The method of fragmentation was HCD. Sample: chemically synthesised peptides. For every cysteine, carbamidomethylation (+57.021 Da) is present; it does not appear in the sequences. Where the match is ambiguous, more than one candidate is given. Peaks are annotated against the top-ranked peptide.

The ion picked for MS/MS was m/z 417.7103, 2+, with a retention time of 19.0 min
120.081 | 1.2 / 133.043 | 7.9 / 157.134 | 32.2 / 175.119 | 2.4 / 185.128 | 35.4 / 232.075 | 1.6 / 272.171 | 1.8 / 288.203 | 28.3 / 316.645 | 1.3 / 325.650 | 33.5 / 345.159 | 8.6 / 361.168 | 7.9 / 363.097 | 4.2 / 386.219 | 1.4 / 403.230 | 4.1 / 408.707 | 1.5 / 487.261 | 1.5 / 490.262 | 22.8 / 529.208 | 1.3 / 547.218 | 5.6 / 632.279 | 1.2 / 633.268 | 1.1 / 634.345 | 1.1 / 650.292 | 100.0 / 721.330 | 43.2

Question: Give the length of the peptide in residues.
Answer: Residue count: 7.

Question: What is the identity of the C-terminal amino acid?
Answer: Arginine, symbol R.

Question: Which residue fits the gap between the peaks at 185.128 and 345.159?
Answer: Gap: 160.031 | Match: cysteine (C) with carbamidomethylation | Residue mass: 160.031

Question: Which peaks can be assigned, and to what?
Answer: 650.292: y5, 721.330: y6, 185.128: b2, 325.650: y5^2, 157.134: a2, 288.203: y2, 490.262: y4, 345.159: b3, 133.043: imm C(cam), 361.168: y6^2, 547.218: b5, 363.097: internal-CSD, 403.230: y3, 175.119: y1, 232.075: internal-AC, 408.707: parent-H2O^2, 529.208: b5-H2O, 316.645: y5-H2O^2, 632.279: y5-H2O, 633.268: y5-NH3

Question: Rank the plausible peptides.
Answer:
  LACSDIR	0.99

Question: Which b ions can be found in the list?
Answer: b2, b3 and b5.

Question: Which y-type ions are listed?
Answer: y1, y2, y3, y4, y5 and y6.